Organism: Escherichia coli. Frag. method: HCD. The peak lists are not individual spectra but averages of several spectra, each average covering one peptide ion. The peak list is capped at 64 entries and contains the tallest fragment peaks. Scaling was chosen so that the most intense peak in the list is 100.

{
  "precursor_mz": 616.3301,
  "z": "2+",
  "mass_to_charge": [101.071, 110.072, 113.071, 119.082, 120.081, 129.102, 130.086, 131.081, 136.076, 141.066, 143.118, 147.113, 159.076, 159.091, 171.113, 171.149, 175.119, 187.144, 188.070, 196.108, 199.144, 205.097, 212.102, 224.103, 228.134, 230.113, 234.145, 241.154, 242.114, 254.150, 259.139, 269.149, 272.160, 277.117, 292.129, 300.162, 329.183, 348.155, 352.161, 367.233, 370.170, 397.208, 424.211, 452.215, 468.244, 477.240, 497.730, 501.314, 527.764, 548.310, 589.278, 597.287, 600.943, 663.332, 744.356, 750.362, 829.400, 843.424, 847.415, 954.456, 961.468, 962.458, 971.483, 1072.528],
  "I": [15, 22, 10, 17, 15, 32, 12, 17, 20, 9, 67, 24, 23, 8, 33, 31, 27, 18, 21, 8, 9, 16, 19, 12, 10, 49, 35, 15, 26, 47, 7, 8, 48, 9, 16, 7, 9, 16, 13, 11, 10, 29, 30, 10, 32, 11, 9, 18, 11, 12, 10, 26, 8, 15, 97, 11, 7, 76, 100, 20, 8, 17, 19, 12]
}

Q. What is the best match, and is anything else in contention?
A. GITLPSN(+0.98)STGGVK (prob. 0.99)

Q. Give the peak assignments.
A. 129.102 y1-H2O; 130.086 y1-NH3; 143.118 a2; 147.113 y1; 171.113 b2; 254.150 b3-H2O; 272.160 b3; 367.233 b4-H2O; 424.211 y9²⁺; 663.332 y7; 750.362 y8; 829.400 y9-H2O; 847.415 y9

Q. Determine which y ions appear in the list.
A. y1, y7, y8 and y9.

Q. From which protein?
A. Acyl-coenzyme A dehydrogenase (fadE, Q47146), residues 375 to 387.

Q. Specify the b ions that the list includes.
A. b2 and b3.